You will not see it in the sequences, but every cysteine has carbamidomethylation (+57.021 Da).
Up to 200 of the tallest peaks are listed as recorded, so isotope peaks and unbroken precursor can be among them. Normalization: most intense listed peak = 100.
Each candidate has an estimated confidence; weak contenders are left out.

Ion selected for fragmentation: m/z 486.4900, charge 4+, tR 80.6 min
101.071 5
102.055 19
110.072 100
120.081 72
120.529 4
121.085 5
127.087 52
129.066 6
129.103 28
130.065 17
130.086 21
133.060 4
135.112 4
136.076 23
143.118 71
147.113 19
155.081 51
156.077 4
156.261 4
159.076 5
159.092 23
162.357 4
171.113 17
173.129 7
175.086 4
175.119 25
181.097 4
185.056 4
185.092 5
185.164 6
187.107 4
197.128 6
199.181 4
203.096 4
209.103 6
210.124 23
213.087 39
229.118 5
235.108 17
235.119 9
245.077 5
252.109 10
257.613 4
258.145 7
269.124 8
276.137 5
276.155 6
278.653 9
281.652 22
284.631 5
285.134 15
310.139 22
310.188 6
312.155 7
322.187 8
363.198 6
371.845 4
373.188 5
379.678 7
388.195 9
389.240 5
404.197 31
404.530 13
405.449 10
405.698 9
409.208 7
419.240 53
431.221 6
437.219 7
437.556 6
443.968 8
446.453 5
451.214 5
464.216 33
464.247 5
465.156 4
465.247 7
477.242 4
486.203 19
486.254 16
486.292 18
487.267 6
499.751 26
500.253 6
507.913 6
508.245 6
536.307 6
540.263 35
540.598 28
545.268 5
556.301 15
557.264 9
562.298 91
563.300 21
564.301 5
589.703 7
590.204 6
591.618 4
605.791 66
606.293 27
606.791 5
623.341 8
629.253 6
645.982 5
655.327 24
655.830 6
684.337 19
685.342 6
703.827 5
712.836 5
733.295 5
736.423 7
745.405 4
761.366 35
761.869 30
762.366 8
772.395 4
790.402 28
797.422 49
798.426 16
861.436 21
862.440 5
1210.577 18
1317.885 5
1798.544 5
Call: GLPGPPDVPDHAAYHPFR
Estimated probability: 0.90
Modified residues: none
Elemental formula: C90H127N25O24
Precursor error: -9.1 ppm
Backbone bonds with an ion: 14 of 17
Source protein: Inter-alpha-trypsin inhibitor heavy chain H4 (ITIH4, Q14624)
Position in protein: 671-688
Species: Homo sapiens
Precursor neutral mass: 1941.931 Da
Residues whose order the peaks leave open: G1-L2, P3-G4, A13-Y14
Fragment ions: 175.119 y1, 322.187 y2, 419.240 y3, 210.124 y3 2+, 556.301 y4, 278.653 y4 2+, 790.402 y6, 861.436 y7, 431.221 y7 2+, 499.751 y8 2+, 557.264 y9 2+, 371.845 y9 3+, 1210.577 y10, 605.791 y10 2+, 404.197 y10 3+, 655.327 y11 2+, 437.219 y11 3+, 712.836 y12 2+, 761.366 y13 2+, 507.913 y13 3+, 540.263 y14 3+, 591.618 y16 3+, 443.968 y16 4+, 171.113 b2, 703.827 y12-H2O 2+, 143.118 a2, 127.087 internal PG-CO, 155.081 internal PG, 185.092 internal PD-CO, 197.128 internal VP, 209.103 internal HA, 213.087 internal PD, 235.108 internal AY, 235.119 internal HP, 310.139 internal PPD, 312.155 internal PDV, 409.208 internal PPDV, 464.216 internal PGPPD, 110.072 imm. H, 120.081 imm. F, 136.076 imm. Y, 121.085 imm. F 13C, 404.530 y10 3+ 13C, 437.556 y11 3+ 13C, 500.253 y8 2+ 13C, 508.245 y13 3+ 13C, 540.598 y14 3+ 13C, 606.293 y10 2+ 13C, 606.791 y10 2+ 13C2, 655.830 y11 2+ 13C, 761.869 y13 2+ 13C, 762.366 y13 2+ 13C2, 862.440 y7 13C
Probable co-eluting peptide: M(+15.99)KPVPDLVPGNFK (3+, m/z 486.60): 147.113 y1, 276.137 b2, 373.188 b3, 465.247 y4, 562.298 y5, 684.337 b6, 797.422 b7

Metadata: This one is from Homo sapiens. Development of a rapid single-run LC-MS workflow (plasma proteome profiling) to quantify hundreds of plasma proteomes, including from finger-prick blood, with 20 min gradients. Runs include reproducibility replicates, repeated sampling of individuals over days and times of day, serum from individuals over time, dilution and contamination tests, and pre-fractionated plasma for a deep reference proteome. Recorded for this sample: extract: depleted plasma, basic reversed-phase peptide fraction; fraction: 1. Fragmentation mode: HCD.